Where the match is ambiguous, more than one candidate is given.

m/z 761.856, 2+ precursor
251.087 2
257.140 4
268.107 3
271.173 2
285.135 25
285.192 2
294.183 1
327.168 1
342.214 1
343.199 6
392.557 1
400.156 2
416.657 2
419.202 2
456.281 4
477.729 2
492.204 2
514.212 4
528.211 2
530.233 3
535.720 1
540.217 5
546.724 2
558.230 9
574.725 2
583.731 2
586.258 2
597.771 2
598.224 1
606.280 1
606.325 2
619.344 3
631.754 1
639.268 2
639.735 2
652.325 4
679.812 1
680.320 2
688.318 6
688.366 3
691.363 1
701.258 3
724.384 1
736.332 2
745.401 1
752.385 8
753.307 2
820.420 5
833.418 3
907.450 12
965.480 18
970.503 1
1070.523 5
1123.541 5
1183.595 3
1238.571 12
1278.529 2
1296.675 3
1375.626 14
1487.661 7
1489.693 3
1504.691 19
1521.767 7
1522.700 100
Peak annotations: y5 (606.325); y8 +PFD (965.480); y10 +GT (1123.541); y11 +D (1238.571); y12 +H (1375.626); y12++ (688.318); b2 +FH (285.135); b3 +D (400.156); b5 +GT (558.230); b11++ (639.268); y12-NH3++ (679.812); b5-H2O (540.217); a2 (257.140); a5 (530.233); parent (1522.700); y12-NH3++ isotope (680.320)
Proposed peptides:
#1 FHDGTPFDC[+57.0215]SIVK [firm]
Formula: C68H99N17O21S
Calculated mass: 1521.6922 Da
Protein match: ABC transporter, periplasmic substrate-binding protein (BruAb2_0952, Q576V0)
Order taken from the database: G4-T5, P6-D8, C9-I11, V12-K13

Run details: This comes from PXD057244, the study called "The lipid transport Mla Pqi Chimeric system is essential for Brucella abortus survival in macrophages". Biological source: Brucella abortus. Enzyme used for proteolysis: trypsin. The experiment used timsTOF Pro as its mass spectrometer.